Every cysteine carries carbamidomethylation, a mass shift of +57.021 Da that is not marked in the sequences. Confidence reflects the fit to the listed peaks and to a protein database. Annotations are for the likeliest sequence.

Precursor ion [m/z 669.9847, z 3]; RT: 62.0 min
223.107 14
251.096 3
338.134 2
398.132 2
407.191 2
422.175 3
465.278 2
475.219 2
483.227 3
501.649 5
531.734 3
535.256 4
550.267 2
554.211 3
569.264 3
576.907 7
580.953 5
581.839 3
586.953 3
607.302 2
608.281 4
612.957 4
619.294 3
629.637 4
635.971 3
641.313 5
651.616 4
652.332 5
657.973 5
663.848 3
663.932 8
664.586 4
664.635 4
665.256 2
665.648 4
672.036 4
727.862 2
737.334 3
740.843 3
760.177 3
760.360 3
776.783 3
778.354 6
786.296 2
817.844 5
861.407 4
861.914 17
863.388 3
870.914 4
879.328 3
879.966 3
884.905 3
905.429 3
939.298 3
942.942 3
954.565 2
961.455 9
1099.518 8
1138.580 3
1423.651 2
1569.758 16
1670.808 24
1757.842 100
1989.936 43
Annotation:
- y3, 407.19
- y4, 535.26
- y6, 778.35
- y9, 1099.52
- y9++, 550.27
- y12++, 727.86
- y13, 1569.76
- y14, 1670.81
- y15, 1757.84
- b3, 338.13
- b5, 554.21
- b13++, 737.33
- y15-NH3++, 870.91
- a2, 223.11
Best hit: SYSTDEILHIANEQEMK
Est. probability: 0.99
Next best: none close
Chemical formula: C85H134N22O32S; Error: +3.4 ppm; Bond coverage: 8 of 16; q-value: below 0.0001; Protein match: Peptidase M1 membrane alanine aminopeptidase domain-containing protein (SAMN05444388_102437, A0A1M5J9L9); Position in protein: 251-267; Organism: Flavobacterium johnsoniae; Precursor neutral mass: 2006.932 Da

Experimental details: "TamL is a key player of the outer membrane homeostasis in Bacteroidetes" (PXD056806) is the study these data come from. The biological material was derived from Flavobacterium johnsoniae. Conditions of this sample: medium: CYE medium. Protein digestion was performed with trypsin. The instrument in this experiment was timsTOF Pro.